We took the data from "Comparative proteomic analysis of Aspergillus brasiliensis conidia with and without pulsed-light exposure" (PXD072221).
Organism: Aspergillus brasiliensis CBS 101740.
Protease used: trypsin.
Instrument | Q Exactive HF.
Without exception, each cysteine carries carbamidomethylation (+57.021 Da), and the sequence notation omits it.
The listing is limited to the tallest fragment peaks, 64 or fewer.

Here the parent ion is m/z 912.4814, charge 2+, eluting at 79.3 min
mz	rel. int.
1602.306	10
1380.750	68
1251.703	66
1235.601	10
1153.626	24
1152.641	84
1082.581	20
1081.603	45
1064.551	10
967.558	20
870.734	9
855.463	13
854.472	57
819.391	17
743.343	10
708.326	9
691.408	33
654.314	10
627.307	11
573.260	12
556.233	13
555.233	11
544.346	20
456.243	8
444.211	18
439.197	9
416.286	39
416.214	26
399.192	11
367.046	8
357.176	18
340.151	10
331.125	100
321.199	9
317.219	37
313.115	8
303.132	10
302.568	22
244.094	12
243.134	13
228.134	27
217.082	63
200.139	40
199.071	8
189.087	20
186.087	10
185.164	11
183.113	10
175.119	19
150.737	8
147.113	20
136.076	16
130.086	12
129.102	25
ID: SENIEVANLYFQVGLK
Estimated confidence: 99%
Lower-ranked matches: none in contention
Mods: none | Elemental formula: C83H130N20O26 | Calculated mass: 1822.9465 Da | Backbone bonds with an ion: 13 of 15 | Organism: Aspergillus brasiliensis | Precursor neutral mass: 1822.948 Da
Fragment ions:
y1 +K	147.113
y3 +GL	317.219
y4 +V	416.286
y5 +Q	544.346
y6 +F	691.408
y7 +Y	854.472
y8 +L	967.558
y9 +N	1081.603
y10 +A	1152.641
y11 +V	1251.703
y12 +E	1380.750
b2 +SE	217.082
b3 +N	331.125
b4 +I	444.211
y1-H2O	129.102
y1-NH3	130.086
b2-H2O	199.071
b3-H2O	313.115
b5-H2O	555.233
b5-NH3	556.233
b6-H2O	654.314
a2	189.087
a3	303.132
a4	416.214
int AN	186.087
int NI-CO	200.139
int NI	228.134
int IE	243.134
int EN	244.094
int ENI	357.176
int YFQ	439.197
int NIEV	456.243
immonium Y	136.076